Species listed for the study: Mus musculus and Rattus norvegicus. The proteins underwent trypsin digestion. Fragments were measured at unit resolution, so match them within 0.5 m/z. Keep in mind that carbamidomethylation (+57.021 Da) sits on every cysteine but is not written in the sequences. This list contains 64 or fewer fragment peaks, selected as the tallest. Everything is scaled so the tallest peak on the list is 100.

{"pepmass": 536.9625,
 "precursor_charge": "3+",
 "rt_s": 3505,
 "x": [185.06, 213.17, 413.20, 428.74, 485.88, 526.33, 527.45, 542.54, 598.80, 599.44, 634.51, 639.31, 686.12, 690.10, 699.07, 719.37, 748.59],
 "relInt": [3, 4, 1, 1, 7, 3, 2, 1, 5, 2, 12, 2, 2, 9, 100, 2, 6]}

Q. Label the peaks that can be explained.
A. 719.37 y(7); 598.80 y(11)^2; 634.51 y(12)^2 +A; 699.07 y(13)^2 +E; 748.59 y(14)^2 +V; 213.17 b(2) +IV; 413.20 b(4) +EA; 526.33 b(5) +I; 690.10 y(13)-18^2

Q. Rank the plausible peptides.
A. IVEAILNHPAFAEGK
Reliability: high, 99%